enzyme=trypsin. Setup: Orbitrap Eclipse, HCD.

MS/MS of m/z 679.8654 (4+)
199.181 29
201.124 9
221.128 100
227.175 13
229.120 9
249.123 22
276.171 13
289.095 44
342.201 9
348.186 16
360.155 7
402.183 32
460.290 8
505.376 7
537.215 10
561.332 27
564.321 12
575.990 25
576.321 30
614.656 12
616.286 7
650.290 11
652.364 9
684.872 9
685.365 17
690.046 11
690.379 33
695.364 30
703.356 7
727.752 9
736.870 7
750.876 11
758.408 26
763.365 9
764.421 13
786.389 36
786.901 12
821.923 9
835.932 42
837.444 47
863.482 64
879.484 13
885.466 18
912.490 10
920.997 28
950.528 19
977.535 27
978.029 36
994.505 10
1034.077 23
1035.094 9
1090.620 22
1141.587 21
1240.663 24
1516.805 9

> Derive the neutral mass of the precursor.
With 1.00728 as the proton mass, (m/z − 1.00728) × 4 = 2715.432 Da.

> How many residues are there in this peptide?
Residues: 22.

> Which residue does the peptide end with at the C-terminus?
K = lysine.

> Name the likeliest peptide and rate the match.
TFC[Carbamidomethyl]QLILDPIFKVFDAIMNFRK (very high, 99%)

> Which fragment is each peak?
564.321 y4, 695.364 y5, 348.186 y5^2+, 879.484 y7, 994.505 y8, 1141.587 y9, 1240.663 y10, 684.872 y11^2+, 758.408 y12^2+, 863.482 y14^2+, 575.990 y14^3+, 920.997 y15^2+, 977.535 y16^2+, 1034.077 y17^2+, 1090.620 y18^2+, 249.123 b2, 537.215 b4, 650.290 b5, 912.490 y15-NH3^2+, 221.128 a2, 199.181 LI-CO internal, 201.124 LD-CO internal, 227.175 LI internal, 229.120 LD internal, 276.171 FK internal, 289.095 C[Carbamidomethyl]Q internal, 342.201 ILD internal, 402.183 C[Carbamidomethyl]QL internal, 576.321 y14^3+ M+1, 978.029 y16^2+ M+1
Likely co-fragmented peptide: VKEDEDDKTVLDLAVVLFETATLR, 4+, precursor 680.61. Ions: 460.290 y4, 561.332 y5, 690.379 y6, 837.444 y7, 950.528 y8